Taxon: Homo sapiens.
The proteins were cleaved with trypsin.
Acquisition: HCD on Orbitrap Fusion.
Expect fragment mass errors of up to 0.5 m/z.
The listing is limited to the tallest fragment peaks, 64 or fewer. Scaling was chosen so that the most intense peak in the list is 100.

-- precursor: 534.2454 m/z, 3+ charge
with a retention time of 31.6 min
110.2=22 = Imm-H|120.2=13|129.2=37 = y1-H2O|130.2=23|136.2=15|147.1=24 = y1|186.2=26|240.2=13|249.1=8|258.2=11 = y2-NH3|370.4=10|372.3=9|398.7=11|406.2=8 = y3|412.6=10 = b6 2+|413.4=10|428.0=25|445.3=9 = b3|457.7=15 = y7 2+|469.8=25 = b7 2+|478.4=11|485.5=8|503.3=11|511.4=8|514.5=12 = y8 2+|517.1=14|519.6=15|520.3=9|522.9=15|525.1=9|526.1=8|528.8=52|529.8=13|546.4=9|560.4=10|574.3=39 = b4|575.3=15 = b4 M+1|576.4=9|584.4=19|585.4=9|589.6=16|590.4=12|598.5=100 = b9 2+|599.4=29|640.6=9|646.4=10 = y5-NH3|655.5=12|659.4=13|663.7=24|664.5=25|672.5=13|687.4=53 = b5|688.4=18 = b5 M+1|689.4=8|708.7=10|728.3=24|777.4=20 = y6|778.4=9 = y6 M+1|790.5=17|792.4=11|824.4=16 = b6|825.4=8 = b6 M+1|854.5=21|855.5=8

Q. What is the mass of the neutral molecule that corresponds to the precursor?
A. That works out to 1599.714 Da: (m/z − 1.00728) × 3.

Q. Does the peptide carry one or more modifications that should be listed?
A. Yes, report formylation on the N-terminus.

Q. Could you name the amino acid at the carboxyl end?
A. It is lysine (K).

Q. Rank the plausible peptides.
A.
1. [+27.9949]-RMEELHNQEMQK (strong, 85%)
2. something unlisted (very weak, 15%)

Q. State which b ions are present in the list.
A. b3, b4, b5, b6, b7 and b9.

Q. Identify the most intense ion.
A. That's b9 2+ at m/z 598.5, in other words the first 9 residues (RMEELHNQE), charge 2+.

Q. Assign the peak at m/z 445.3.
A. m/z 445.3: b3, the first 3 residues (RME), charge 1+.